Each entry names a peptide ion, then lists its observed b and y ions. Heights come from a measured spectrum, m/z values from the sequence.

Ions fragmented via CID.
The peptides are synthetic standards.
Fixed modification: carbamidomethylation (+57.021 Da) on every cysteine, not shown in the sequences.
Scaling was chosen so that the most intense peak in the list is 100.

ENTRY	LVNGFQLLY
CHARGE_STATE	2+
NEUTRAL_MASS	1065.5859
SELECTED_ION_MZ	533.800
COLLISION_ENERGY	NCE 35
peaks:
182.081 Th, 52.3 <y1>
213.160 Th, 2.5 <b2>
295.165 Th, 20.9 <y2>
327.203 Th, 3.4 <b3>
384.224 Th, 2.2 <b4>
408.249 Th, 17.8 <y3>
659.351 Th, 20.0 <b6>
683.376 Th, 2.0 <y5>
740.398 Th, 1.5 <y6>
772.435 Th, 27.7 <b7>
854.441 Th, 2.1 <y7>
885.519 Th, 100.0 <b8>
953.509 Th, 0.8 <y8>

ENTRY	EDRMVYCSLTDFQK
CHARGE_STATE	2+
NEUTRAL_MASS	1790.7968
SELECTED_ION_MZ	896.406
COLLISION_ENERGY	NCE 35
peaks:
275.171 Th, 2.2 <y2>
401.178 Th, 4.6 <b3>
422.240 Th, 49.8 <y3>
521.210 Th, 2.2 <b8++>
532.218 Th, 5.0 <b4>
537.267 Th, 16.7 <y4>
581.266 Th, 3.5 <y9++>
628.276 Th, 3.0 <b10++>
631.287 Th, 27.3 <b5>
638.314 Th, 23.7 <y5>
685.789 Th, 2.9 <b11++>
696.320 Th, 1.7 <y11++>
751.398 Th, 8.4 <y6>
774.371 Th, 85.8 <y12++>
794.350 Th, 28.4 <b6>
823.353 Th, 5.8 <b13++>
831.884 Th, 100.0 <y13++>
838.430 Th, 19.2 <y7>
954.381 Th, 18.7 <b7>
998.461 Th, 18.6 <y8>
1041.413 Th, 11.8 <b8>
1154.497 Th, 34.8 <b9>
1161.525 Th, 22.0 <y9>
1255.545 Th, 22.1 <b10>
1260.593 Th, 4.5 <y10>
1370.572 Th, 87.2 <b11>
1391.633 Th, 7.7 <y11>
1517.640 Th, 23.2 <b12>
1645.698 Th, 17.0 <b13>

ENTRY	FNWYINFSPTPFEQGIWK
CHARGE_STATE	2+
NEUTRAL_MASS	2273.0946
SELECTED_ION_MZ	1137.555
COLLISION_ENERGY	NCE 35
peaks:
333.192 Th, 3.6 <y2>
446.276 Th, 1.7 <y3>
448.198 Th, 8.1 <b3>
503.298 Th, 7.2 <y4>
611.261 Th, 7.7 <b4>
631.356 Th, 5.9 <y5>
645.330 Th, 0.8 <y11++>
718.864 Th, 0.5 <y12++>
724.345 Th, 14.9 <b5>
760.399 Th, 6.4 <y6>
775.886 Th, 0.1 <y13++>
832.428 Th, 2.6 <y14++>
838.388 Th, 10.4 <b6>
907.467 Th, 2.0 <y7>
913.959 Th, 1.4 <y15++>
985.457 Th, 26.7 <b7>
1004.520 Th, 42.8 <y8>
1072.489 Th, 20.6 <b8>
1105.568 Th, 10.4 <y9>
1169.542 Th, 0.6 <b9>
1202.620 Th, 81.0 <y10>
1270.589 Th, 7.5 <b10>
1289.652 Th, 100.0 <y11>
1367.642 Th, 0.1 <b11>
1436.721 Th, 20.6 <y12>
1514.710 Th, 2.2 <b12>
1550.764 Th, 31.6 <y13>
1643.753 Th, 2.0 <b13>
1663.848 Th, 10.0 <y14>
1771.812 Th, 1.5 <b14>
1826.911 Th, 1.6 <y15>
1828.833 Th, 7.2 <b15>
1941.917 Th, 1.6 <b16>

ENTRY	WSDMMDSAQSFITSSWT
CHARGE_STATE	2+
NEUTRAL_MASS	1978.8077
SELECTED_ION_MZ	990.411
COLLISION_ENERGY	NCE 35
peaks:
306.145 Th, 8.9 <y2>
389.146 Th, 5.7 <b3>
393.177 Th, 7.7 <y3>
480.209 Th, 13.7 <y4>
520.186 Th, 7.6 <b4>
581.257 Th, 53.5 <y5>
651.227 Th, 24.2 <b5>
694.341 Th, 55.9 <y6>
766.253 Th, 29.5 <b6>
841.409 Th, 46.6 <y7>
853.286 Th, 26.7 <b7>
924.323 Th, 67.0 <b8>
928.441 Th, 100.0 <y8>

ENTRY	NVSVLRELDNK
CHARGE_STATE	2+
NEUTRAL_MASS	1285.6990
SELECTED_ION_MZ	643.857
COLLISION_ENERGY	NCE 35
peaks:
214.119 Th, 4.4 <b2>
261.156 Th, 41.3 <y2>
301.151 Th, 1.0 <b3>
376.183 Th, 3.9 <y3>
400.219 Th, 0.7 <b4>
444.251 Th, 0.2 <y7++>
456.269 Th, 0.5 <b8++>
489.267 Th, 6.6 <y4>
493.785 Th, 1.0 <y8++>
513.303 Th, 0.5 <b5>
537.301 Th, 18.9 <y9++>
586.835 Th, 3.0 <y10++>
618.309 Th, 2.9 <y5>
669.404 Th, 3.0 <b6>
774.410 Th, 7.6 <y6>
798.447 Th, 7.5 <b7>
887.495 Th, 8.2 <y7>
911.531 Th, 15.3 <b8>
986.563 Th, 4.7 <y8>
1026.558 Th, 100.0 <b9>
1073.595 Th, 19.1 <y9>
1140.601 Th, 8.1 <b10>

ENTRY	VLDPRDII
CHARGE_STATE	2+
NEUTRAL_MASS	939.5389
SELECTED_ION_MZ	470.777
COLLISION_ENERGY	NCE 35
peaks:
132.102 Th, 0.1 <y1>
213.160 Th, 36.5 <b2>
245.186 Th, 1.3 <y2>
291.174 Th, 0.1 <b5++>
307.187 Th, 0.7 <y5++>
328.187 Th, 30.3 <b3>
348.687 Th, 1.7 <b6++>
360.213 Th, 0.3 <y3>
364.701 Th, 2.7 <y6++>
405.229 Th, 20.0 <b7++>
421.243 Th, 6.5 <y7++>
425.239 Th, 1.0 <b4>
516.314 Th, 0.5 <y4>
581.341 Th, 1.1 <b5>
613.367 Th, 73.7 <y5>
696.367 Th, 4.7 <b6>
728.394 Th, 100.0 <y6>
809.452 Th, 16.1 <b7>
841.478 Th, 5.2 <y7>

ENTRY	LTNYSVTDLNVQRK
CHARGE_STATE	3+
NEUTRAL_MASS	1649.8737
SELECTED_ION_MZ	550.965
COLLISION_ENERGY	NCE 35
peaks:
152.111 Th, 0.1 <y2++>
215.139 Th, 8.9 <b2>
216.140 Th, 1.0 <y3++>
265.674 Th, 0.1 <y4++>
303.214 Th, 0.2 <y2>
322.696 Th, 0.2 <y5++>
329.182 Th, 1.5 <b3>
431.272 Th, 0.7 <y3>
436.751 Th, 0.7 <y7++>
487.275 Th, 4.5 <y8++>
492.245 Th, 3.2 <b4>
530.341 Th, 2.6 <y4>
536.809 Th, 6.0 <y9++>
579.277 Th, 0.8 <b5>
580.325 Th, 20.1 <y10++>
644.384 Th, 0.6 <y5>
661.857 Th, 15.0 <y11++>
678.346 Th, 0.7 <b6>
718.878 Th, 100.0 <y12++>
752.891 Th, 1.1 <b13++>
757.468 Th, 1.5 <y6>
769.402 Th, 23.6 <y13++>
779.393 Th, 0.1 <b7>
872.495 Th, 0.2 <y7>
894.420 Th, 0.6 <b8>
973.543 Th, 0.5 <y8>
1007.504 Th, 0.1 <b9>
1072.611 Th, 0.1 <y9>
1121.547 Th, 0.1 <b10>
1159.643 Th, 0.1 <y10>
1220.616 Th, 0.1 <b11>

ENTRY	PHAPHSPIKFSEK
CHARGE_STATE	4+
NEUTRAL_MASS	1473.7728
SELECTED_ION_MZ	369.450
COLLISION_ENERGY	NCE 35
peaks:
118.063 Th, 0.1 <b2++>
138.581 Th, 0.6 <y2++>
147.113 Th, 18.8 <y1>
153.582 Th, 0.3 <b3++>
182.097 Th, 0.6 <y3++>
202.108 Th, 0.4 <b4++>
213.455 Th, 1.6 <y5+++>
235.119 Th, 65.2 <b2>
242.122 Th, 2.0 <b7+++>
251.150 Th, 0.8 <y6+++>
255.632 Th, 65.5 <y4++>
270.638 Th, 61.9 <b5++>
276.155 Th, 4.7 <y2>
283.501 Th, 9.8 <y7+++>
306.156 Th, 11.7 <b3>
312.511 Th, 14.7 <y8+++>
314.154 Th, 46.0 <b6++>
319.679 Th, 6.9 <y5++>
322.515 Th, 3.5 <b9+++>
358.198 Th, 21.2 <y9+++>
362.680 Th, 14.1 <b7++>
363.187 Th, 42.8 <y3>
376.221 Th, 2.7 <y6++>
390.549 Th, 11.0 <y10+++>
400.549 Th, 2.6 <b11+++>
403.209 Th, 2.4 <b4>
419.222 Th, 37.4 <b8++>
424.747 Th, 71.6 <y7++>
443.563 Th, 2.7 <b12+++>
459.914 Th, 100.0 <y12+++>
468.263 Th, 77.1 <y8++>
483.269 Th, 25.7 <b9++>
510.256 Th, 65.0 <y4>
536.793 Th, 4.6 <y9++>
540.268 Th, 10.4 <b5>
556.804 Th, 1.4 <b10++>
585.319 Th, 9.9 <y10++>
600.320 Th, 0.5 <b11++>
620.838 Th, 2.5 <y11++>
627.300 Th, 4.0 <b6>
638.351 Th, 12.1 <y5>
664.841 Th, 0.1 <b12++>
689.367 Th, 0.1 <y12++>
724.353 Th, 0.4 <b7>
751.435 Th, 3.5 <y6>
837.437 Th, 4.3 <b8>
848.488 Th, 2.0 <y7>
935.520 Th, 0.2 <y8>

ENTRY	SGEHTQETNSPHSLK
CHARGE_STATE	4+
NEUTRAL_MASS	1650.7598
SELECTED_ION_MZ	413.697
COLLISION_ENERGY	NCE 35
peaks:
145.061 Th, 6.4 <b2>
147.113 Th, 1.1 <y1>
174.118 Th, 0.1 <y3++>
206.085 Th, 0.4 <b4++>
223.462 Th, 0.1 <y6+++>
242.648 Th, 1.4 <y4++>
256.609 Th, 3.0 <b5++>
260.197 Th, 1.1 <y2>
261.477 Th, 0.4 <y7+++>
274.103 Th, 0.7 <b3>
291.174 Th, 3.3 <y5++>
295.159 Th, 2.5 <y8+++>
320.638 Th, 5.1 <b6++>
334.690 Th, 4.0 <y6++>
338.173 Th, 0.7 <y9+++>
347.229 Th, 3.4 <y3>
380.860 Th, 1.5 <y10+++>
385.159 Th, 8.1 <b7++>
391.711 Th, 9.3 <y7++>
435.683 Th, 1.8 <b8++>
435.853 Th, 1.8 <b12+++>
442.235 Th, 18.0 <y8++>
460.229 Th, 10.1 <y12+++>
464.864 Th, 1.4 <b13+++>
484.288 Th, 3.1 <y4>
492.704 Th, 4.1 <b9++>
503.243 Th, 51.0 <y13+++>
506.757 Th, 22.4 <y9++>
512.210 Th, 1.9 <b5>
522.250 Th, 100.0 <y14+++>
536.221 Th, 1.1 <b10++>
570.786 Th, 3.1 <y10++>
581.341 Th, 8.1 <y5>
584.747 Th, 0.1 <b11++>
621.310 Th, 2.8 <y11++>
640.269 Th, 1.8 <b6>
653.276 Th, 0.1 <b12++>
668.373 Th, 3.5 <y6>
689.839 Th, 0.2 <y12++>
696.792 Th, 0.2 <b13++>
753.334 Th, 0.3 <b14++>
754.360 Th, 0.1 <y13++>
769.311 Th, 0.6 <b7>
782.416 Th, 2.6 <y7>
870.359 Th, 0.3 <b8>
883.463 Th, 0.4 <y8>
984.402 Th, 0.2 <b9>
1012.506 Th, 0.2 <y9>

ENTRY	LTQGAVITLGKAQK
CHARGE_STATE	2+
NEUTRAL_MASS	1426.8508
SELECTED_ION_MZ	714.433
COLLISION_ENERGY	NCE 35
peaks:
215.139 Th, 0.2 <b2>
275.171 Th, 3.6 <y2>
343.198 Th, 6.0 <b3>
346.208 Th, 15.0 <y3>
373.232 Th, 1.3 <y7++>
400.219 Th, 2.7 <b4>
429.774 Th, 4.6 <y8++>
471.256 Th, 10.0 <b5>
474.303 Th, 8.4 <y4>
479.308 Th, 3.2 <y9++>
514.827 Th, 2.5 <y10++>
531.325 Th, 55.3 <y5>
543.338 Th, 9.7 <y11++>
570.325 Th, 14.7 <b6>
577.351 Th, 4.1 <b12++>
607.367 Th, 81.4 <y12++>
641.380 Th, 5.5 <b13++>
644.409 Th, 20.8 <y6>
657.891 Th, 43.9 <y13++>
683.409 Th, 19.6 <b7>
745.457 Th, 77.2 <y7>
784.456 Th, 6.3 <b8>
858.541 Th, 100.0 <y8>
897.540 Th, 10.5 <b9>
954.562 Th, 6.3 <b10>
957.609 Th, 65.1 <y9>
1028.646 Th, 15.6 <y10>
1082.657 Th, 7.9 <b11>
1085.668 Th, 45.7 <y11>
1153.694 Th, 10.3 <b12>
1213.726 Th, 9.9 <y12>
1281.753 Th, 18.6 <b13>
1314.774 Th, 0.7 <y13>

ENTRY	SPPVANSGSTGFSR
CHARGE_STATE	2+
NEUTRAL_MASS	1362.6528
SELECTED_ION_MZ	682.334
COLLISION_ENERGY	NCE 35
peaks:
262.151 Th, 3.3 <y2>
282.145 Th, 3.8 <b3>
356.175 Th, 0.1 <y7++>
381.213 Th, 12.3 <b4>
399.691 Th, 0.1 <y8++>
409.219 Th, 2.8 <y3>
452.250 Th, 19.9 <b5>
466.241 Th, 9.4 <y4>
492.231 Th, 0.2 <y10++>
541.765 Th, 0.3 <y11++>
566.293 Th, 10.1 <b6>
567.289 Th, 10.0 <y5>
590.291 Th, 100.0 <y12++>
638.818 Th, 33.4 <y13++>
653.325 Th, 7.5 <b7>
654.321 Th, 9.1 <y6>
710.347 Th, 2.4 <b8>
711.342 Th, 22.4 <y7>
797.379 Th, 2.1 <b9>
798.374 Th, 24.7 <y8>
898.427 Th, 2.4 <b10>
912.417 Th, 41.2 <y9>
955.448 Th, 1.2 <b11>
983.454 Th, 40.9 <y10>
1082.522 Th, 8.9 <y11>
1102.516 Th, 4.6 <b12>
1179.575 Th, 63.3 <y12>
1189.548 Th, 1.8 <b13>

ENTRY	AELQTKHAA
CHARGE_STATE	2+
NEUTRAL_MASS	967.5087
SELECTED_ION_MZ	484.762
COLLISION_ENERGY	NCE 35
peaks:
161.092 Th, 5.7 <y2>
201.087 Th, 4.3 <b2>
264.150 Th, 1.6 <y5++>
298.151 Th, 2.8 <y3>
314.171 Th, 4.0 <b3>
328.180 Th, 2.5 <y6++>
336.190 Th, 2.3 <b6++>
384.722 Th, 7.3 <y7++>
404.719 Th, 17.1 <b7++>
426.246 Th, 13.9 <y4>
440.238 Th, 100.0 <b8++>
442.230 Th, 5.0 <b4>
449.243 Th, 27.1 <y8++>
527.294 Th, 2.8 <y5>
543.277 Th, 1.4 <b5>
655.352 Th, 14.5 <y6>
671.372 Th, 0.3 <b6>
768.436 Th, 2.0 <y7>
808.431 Th, 12.6 <b7>
879.468 Th, 1.4 <b8>
897.479 Th, 0.1 <y8>

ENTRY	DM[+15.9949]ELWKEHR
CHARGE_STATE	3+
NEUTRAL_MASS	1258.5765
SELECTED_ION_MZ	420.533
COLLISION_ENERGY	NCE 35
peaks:
156.593 Th, 4.0 <y2++>
175.119 Th, 9.7 <y1>
221.114 Th, 2.9 <y3++>
263.070 Th, 12.6 <b2>
285.161 Th, 14.6 <y4++>
312.178 Th, 17.2 <y2>
378.201 Th, 46.1 <y5++>
392.112 Th, 8.4 <b3>
434.743 Th, 25.6 <y6++>
441.220 Th, 21.7 <y3>
474.710 Th, 3.6 <b7++>
499.264 Th, 100.0 <y7++>
505.196 Th, 7.5 <b4>
543.240 Th, 6.1 <b8++>
569.315 Th, 6.3 <y4>
572.782 Th, 16.9 <y8++>
691.276 Th, 4.0 <b5>
755.395 Th, 1.8 <y5>
819.371 Th, 0.2 <b6>
868.479 Th, 0.1 <y6>
948.413 Th, 0.7 <b7>
1085.472 Th, 0.1 <b8>